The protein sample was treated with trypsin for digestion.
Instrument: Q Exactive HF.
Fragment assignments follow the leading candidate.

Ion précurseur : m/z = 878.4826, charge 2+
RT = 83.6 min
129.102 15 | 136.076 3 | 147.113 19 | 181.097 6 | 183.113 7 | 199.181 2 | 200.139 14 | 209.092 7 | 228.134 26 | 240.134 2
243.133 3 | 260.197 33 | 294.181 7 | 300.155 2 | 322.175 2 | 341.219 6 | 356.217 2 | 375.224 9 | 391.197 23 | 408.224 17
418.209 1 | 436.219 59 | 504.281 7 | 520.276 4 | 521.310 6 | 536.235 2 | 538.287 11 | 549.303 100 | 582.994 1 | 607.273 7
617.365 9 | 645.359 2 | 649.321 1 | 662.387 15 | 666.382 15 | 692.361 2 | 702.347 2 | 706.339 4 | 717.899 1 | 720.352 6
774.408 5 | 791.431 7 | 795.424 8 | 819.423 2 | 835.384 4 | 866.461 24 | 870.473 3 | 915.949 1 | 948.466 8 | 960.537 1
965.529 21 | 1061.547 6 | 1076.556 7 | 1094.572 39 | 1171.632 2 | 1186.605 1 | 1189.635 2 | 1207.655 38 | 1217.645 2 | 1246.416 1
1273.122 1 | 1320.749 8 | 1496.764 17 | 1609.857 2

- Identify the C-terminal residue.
  Lysine (K).

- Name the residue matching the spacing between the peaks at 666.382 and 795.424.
  Subtraction gives 129.042, which matches the residue mass of glutamate (E) (129.043).

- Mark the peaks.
  b5 549.303; b4 436.219; y9 1094.572; y10 1207.655; y2 260.197; internal LN 228.134; y7 866.461; y8 965.529; y1 147.113; a4 408.224; b13 1496.764; b6 662.387; y5 666.382; y1-H2O 129.102; internal LN-CO 200.139; y4 538.287; y3 375.224; y6 795.424; y11 1320.749; a3 294.181; b2 209.092; b7 791.431; y9-H2O 1076.556; a5 521.310; a2 181.097; internal LNL 341.219; b7-NH3 774.408; y4-H2O 520.276; internal LE 243.133; immonium Y 136.076; internal EKYD 536.235; b14 1609.857; internal LLE 356.217; b3 322.175; internal EVA 300.155; y10-H2O 1189.635; b6-NH3 645.359; y12²⁺ 717.899; b4-H2O 418.209

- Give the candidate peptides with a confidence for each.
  {"(pyro)-QPLNLLEVAEKYDIK": "high"}

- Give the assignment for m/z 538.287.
  You are looking at y4 at m/z 538.287, which corresponds to the last 4 residues (YDIK), charge 1+.

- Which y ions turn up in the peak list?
  y1, y2, y3, y4, y5, y6, y7, y8, y9, y10, y11 and y12.

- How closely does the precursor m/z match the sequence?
  The expected m/z is 878.4800, making the error +3.0 ppm.